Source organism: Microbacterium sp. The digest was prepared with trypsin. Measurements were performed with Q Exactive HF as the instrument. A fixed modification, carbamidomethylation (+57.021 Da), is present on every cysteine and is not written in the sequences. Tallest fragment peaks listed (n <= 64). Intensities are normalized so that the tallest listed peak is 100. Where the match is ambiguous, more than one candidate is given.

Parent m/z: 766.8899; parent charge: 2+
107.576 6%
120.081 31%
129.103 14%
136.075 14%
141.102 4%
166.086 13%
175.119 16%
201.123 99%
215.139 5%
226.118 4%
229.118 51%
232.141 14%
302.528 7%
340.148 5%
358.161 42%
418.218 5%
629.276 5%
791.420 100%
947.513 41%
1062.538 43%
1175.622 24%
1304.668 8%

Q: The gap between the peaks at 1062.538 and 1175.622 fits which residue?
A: The interval measures 113.084 and matches leucine or isoleucine (L/I), residue mass 113.084.

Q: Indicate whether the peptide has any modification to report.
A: None to report.

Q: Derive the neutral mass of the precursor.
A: 1531.765 Da; that is (m/z − 1.00728) times 2.

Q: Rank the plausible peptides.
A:
1. DIEIDGVPYLWGR [99%]

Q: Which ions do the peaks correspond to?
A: {"791.420": "y6", "201.123": "a2", "229.118": "b2", "1062.538": "y9", "358.161": "b3", "947.513": "y8", "1175.622": "y10", "175.119": "y1", "232.141": "y2", "136.075": "immonium Y", "1304.668": "y11", "418.218": "y3", "340.148": "b3-H2O"}

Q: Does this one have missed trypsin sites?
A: None present.

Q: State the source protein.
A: Succinyl-diaminopimelate desuccinylase (dapE, A0AAJ5V8N6, Microbacterium maritypicum), residues 83 to 95 (other genes whose proteins hold it: 1).

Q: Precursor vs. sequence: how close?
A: Calculated m/z: 766.8908; error: -1.2 ppm.

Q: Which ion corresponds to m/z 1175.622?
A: m/z 1175.622: y10, the last 10 residues (IDGVPYLWGR), charge 1+.